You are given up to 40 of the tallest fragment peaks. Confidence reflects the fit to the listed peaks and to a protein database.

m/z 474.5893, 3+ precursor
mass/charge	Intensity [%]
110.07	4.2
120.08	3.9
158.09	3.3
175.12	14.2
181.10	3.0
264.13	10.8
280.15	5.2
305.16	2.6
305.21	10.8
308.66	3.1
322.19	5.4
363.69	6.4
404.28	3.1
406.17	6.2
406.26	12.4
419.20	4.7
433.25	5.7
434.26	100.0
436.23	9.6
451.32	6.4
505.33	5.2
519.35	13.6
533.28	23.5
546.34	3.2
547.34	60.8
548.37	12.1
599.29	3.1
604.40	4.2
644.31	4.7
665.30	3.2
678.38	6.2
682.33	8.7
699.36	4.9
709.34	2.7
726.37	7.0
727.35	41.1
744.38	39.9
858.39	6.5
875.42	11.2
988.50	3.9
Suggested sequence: [TMTpro]-ELMQT[Dehydrated]PNFR
How sure: fairly confident, 90%
Modified residues: a TMTpro tag on the N-terminus and dehydration on T5
Formula: C57[13C]7H101N15[15N]2O17S
Theoretical neutral mass: 1420.7458 Da
Error: +0.2 ppm
Cleavages seen: 8 of 8
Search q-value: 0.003
Taxon: Rattus norvegicus
Neutral mass: 1420.746 Da
Residues whose order the peaks leave open: none
Labelled peaks: {"imm(F)": 120.08, "y1-NH3": 158.09, "y1": 175.12, "T[Dehydrated]P internal": 181.10, "y2-NH3": 305.16, "whole tag": 305.21, "y5^2": 308.66, "y2": 322.19, "y6-H2O^2": 363.69, "a1": 406.26, "y3-NH3": 419.20, "b1": 434.26, "y3": 436.23, "a2": 519.35, "y4": 533.28, "b2": 547.34, "y5-NH3": 599.29, "b3": 678.38, "y6-H2O": 726.37, "y6-NH3": 727.35, "y6": 744.38, "y7-NH3": 858.39, "y7": 875.42, "y8": 988.50}

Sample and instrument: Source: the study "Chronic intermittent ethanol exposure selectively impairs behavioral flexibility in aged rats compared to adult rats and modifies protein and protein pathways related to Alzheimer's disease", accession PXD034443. The analysed material came from Rattus norvegicus. Sample conditions: material: hippocampus; time: aged (70 weeks old at start); tmt mix: ethanol gavage and water gavage rats; fraction: 3. Digest: trypsin. The mass spectrometer used for acquisition was Q Exactive HF.